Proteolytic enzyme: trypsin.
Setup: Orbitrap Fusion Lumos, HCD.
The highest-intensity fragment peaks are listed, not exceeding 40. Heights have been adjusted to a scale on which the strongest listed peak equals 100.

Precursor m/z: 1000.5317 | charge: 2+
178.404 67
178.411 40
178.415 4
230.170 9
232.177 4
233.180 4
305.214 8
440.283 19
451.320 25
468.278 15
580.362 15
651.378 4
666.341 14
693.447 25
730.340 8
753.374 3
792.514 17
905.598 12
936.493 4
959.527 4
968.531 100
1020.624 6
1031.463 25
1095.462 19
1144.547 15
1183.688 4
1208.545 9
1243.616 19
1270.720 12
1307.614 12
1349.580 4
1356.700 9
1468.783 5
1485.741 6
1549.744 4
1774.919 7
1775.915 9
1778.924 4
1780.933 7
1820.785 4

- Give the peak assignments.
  [(451.320, "y1 +K[TMTpro]"), (580.362, "y2 +E"), (693.447, "y3 +L"), (792.514, "y4 +V"), (905.598, "y5 +I"), (1020.624, "y6 +D"), (1183.688, "y7 +Y"), (1270.720, "y8 +S"), (468.278, "b1 +[TMTpro]-Y"), (730.340, "b3 +M[Oxidation]D"), (1095.462, "b6 +SYD"), (1208.545, "b7 +I"), (1307.614, "b8 +V"), (1549.744, "b10 +LE"), (1468.783, "y10-64"), (666.341, "b3-64"), (753.374, "b4-64"), (1031.463, "b6-64"), (1144.547, "b7-64"), (1243.616, "b8-64"), (1356.700, "b9-64"), (1485.741, "b10-64"), (440.283, "a1"), (968.531, "prec-64^2"), (305.214, "whole tag")]

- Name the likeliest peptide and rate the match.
  [TMTpro]-YM[Oxidation]DSYDIVLEK[TMTpro] - 99%